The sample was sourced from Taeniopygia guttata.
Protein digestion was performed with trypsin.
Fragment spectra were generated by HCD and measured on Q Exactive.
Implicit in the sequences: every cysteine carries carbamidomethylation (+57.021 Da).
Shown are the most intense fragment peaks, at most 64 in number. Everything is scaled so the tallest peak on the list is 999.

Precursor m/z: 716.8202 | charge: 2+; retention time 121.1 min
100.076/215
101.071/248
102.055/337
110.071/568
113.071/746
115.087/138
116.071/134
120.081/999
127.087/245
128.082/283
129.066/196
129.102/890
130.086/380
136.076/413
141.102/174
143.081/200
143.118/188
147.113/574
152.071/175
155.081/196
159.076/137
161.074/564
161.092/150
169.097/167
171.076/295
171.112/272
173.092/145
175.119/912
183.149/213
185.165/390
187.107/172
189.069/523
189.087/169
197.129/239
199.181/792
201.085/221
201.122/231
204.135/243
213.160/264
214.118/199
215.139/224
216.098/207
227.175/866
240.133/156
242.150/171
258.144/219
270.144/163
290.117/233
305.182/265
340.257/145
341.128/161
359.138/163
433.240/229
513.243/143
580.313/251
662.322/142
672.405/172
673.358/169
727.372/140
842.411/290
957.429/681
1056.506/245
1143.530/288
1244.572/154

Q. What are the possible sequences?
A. GMTSVDDFFQGTK, probability 0.90

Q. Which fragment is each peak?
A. 101.07 is Q immonium, 120.08 is F immonium, 129.10 is y1-H2O, 130.09 is y1-NH3, 147.11 is y1, 161.07 is a2, 189.07 is b2, 290.12 is b3, 305.18 is y3, 359.14 is b4-H2O, 433.24 is y4, 580.31 is y5, 727.37 is y6, 842.41 is y7, 957.43 is y8, 1056.51 is y9, 1143.53 is y10, 1244.57 is y11

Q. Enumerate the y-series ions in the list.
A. y1, y3, y4, y5, y6, y7, y8, y9, y10 and y11.

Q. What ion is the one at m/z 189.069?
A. The ion b2 accounts for m/z 189.069: the first 2 residues (GM), charge 1+.

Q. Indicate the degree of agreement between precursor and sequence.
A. A theoretical m/z of 716.8243 puts the error at -5.7 ppm.